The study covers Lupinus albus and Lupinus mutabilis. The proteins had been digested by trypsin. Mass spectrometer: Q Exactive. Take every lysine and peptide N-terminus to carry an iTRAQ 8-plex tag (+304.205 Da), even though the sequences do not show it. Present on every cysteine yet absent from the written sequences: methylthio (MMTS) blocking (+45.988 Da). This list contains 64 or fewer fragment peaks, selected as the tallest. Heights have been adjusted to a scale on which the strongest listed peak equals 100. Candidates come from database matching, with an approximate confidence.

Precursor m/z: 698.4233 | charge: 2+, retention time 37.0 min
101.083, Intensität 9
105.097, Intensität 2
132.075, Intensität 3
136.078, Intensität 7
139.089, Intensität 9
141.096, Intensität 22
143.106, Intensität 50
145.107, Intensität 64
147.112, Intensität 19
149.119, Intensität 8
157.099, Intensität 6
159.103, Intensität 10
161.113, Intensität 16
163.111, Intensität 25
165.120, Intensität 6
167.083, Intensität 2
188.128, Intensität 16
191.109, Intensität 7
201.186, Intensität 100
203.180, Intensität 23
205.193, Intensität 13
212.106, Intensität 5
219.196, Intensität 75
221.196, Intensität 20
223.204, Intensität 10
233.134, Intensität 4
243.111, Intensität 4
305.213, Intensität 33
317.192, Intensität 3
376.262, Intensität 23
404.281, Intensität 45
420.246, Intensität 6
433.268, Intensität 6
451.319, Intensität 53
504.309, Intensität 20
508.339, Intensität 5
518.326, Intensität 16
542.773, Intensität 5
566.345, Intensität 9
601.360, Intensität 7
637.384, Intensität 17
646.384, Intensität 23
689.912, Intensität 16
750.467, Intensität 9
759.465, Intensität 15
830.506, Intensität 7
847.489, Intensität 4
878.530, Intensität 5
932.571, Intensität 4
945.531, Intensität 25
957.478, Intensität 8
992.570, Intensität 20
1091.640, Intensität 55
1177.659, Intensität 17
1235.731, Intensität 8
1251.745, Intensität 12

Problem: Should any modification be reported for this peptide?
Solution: No modification to report.

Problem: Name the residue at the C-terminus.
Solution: K (lysine).

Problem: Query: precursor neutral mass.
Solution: The m/z less the proton mass (1.00728), all multiplied by 2, is 1394.832 Da.

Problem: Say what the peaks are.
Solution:
451.32  y1
566.35  y2
637.38  y3
750.47  y4
878.53  y5
992.57  y6
404.28  b1
518.33  b2
646.38  b3
759.47  b4
830.51  b5
945.53  b6
689.91  p-NH3^2
305.21  whole tag

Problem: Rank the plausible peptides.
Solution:
1) VNQIADK (prob. 99%)

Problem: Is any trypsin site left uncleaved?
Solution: None present.